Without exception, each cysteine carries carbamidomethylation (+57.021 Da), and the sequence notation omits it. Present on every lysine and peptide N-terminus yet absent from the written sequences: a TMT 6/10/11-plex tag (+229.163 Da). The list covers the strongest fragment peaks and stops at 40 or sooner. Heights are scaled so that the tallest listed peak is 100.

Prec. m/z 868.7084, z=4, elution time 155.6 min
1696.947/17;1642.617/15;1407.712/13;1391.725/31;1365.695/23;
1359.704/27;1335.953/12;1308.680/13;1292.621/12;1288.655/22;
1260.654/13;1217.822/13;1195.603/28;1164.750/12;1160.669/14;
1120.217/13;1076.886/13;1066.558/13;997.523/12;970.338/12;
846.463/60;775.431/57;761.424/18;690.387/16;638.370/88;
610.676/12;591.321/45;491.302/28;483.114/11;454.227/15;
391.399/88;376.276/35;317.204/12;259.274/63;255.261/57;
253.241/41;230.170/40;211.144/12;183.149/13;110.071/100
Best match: SHHVAFSAELTHPIENIAAEEIAHFDK, confident
Elemental formula: C151[13C]8H241N39[15N]2O46; Error: +1.6 ppm; Explained intensity: 59%; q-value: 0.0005
Fragment assignments: immonium H (110.07) | int. PI-CO (183.15) | int. PI (211.14) | intact tag (230.17) | b1 (317.20) | y1 (376.28) | int. PIEN (454.23) | y2 (491.30) | b3 (591.32) | y3 (638.37) | b4 (690.39) | b5 (761.42) | y4 (775.43) | y5 (846.46) | b8 (1066.56) | b9 (1195.60) | y9 (1288.66) | b10 (1308.68) | y10 (1359.70) | y23(2+) (1391.73)

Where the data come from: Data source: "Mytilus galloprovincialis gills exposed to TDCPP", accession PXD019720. The material is from Mytilus galloprovincialis. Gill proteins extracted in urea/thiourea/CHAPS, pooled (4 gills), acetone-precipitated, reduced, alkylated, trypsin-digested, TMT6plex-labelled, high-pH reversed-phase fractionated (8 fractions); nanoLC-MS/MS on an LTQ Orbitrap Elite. Experimental condition: run type: fraction series; material: gills; mixed conditions: control, solvent control (acetone) and TDCPP 10 µg/L at 7 and 28 days; extract: high pH reversed-phase peptide fraction; fraction: fraction 5. Enzyme: trypsin. The data come from LTQ Orbitrap Elite.